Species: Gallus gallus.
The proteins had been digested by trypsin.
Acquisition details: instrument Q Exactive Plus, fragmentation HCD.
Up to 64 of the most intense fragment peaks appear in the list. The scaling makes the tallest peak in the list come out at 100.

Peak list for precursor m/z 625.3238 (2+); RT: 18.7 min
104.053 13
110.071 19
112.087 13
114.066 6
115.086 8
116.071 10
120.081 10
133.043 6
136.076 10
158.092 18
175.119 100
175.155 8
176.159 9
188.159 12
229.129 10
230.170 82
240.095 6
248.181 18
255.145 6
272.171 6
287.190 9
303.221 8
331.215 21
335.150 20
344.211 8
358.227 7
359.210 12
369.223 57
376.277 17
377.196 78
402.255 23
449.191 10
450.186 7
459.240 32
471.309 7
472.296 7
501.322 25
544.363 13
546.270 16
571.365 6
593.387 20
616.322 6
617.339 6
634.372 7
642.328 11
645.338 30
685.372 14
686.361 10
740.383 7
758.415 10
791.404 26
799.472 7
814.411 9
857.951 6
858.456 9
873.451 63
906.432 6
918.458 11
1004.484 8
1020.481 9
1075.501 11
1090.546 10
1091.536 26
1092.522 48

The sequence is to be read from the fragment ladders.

The precursor, m/z 625.3238 with charge state 2+, has neutral mass 1248.633 Da.

For the y series, read from the C-terminus and start from water plus a proton (19.018):
y1 175.119: +156.101 = R
y3 377.196: +202.077 = a mass that would fit A + M, or D + S, or T + T
y ion 791.404: +414.208 = an open gap
y ion 906.432: +115.028 = D
MH+ exceeds the last y ion by 343.21, corresponding to N with the terminal +229.16

The b series goes from the N-terminus, and its starting value is a proton (1.007):
b1 344.211: +343.204 = N with the terminal +229.16
b2 459.240: +115.029 = D
b3 546.270: +87.030 = S
b4 645.338: +99.068 = V
b5 758.415: +113.077 = L/I
b6 873.451: +115.036 = D
b7 1004.484: +131.033 = M
Delta mass, final b ion to full peptide (MH+ minus water): 227.15 = a mass that would fit A + R, or L/I + N, or Q + V

The complement of y 175.119 lies 71.04 from b 1004.484: A

The matched peptide is (+229.16)-NDSVLDMAR, calculated mass 1248.634 Da. The mass differences alone cannot distinguish L from I.

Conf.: near certain
Explained peaks: 104.053 is immonium M; 112.087 is immonium R-NH3; 158.092 is y1-NH3; 175.119 is y1; 229.129 is y2-NH3; 230.170 is tag ion; 344.211 is b1; 377.196 is y3; 459.240 is b2; 546.270 is b3; 616.322 is precursor-H2O^2; 617.339 is a4; 645.338 is b4; 686.361 is y6-H2O; 758.415 is b5; 791.404 is y7; 873.451 is b6; 906.432 is y8; 1004.484 is b7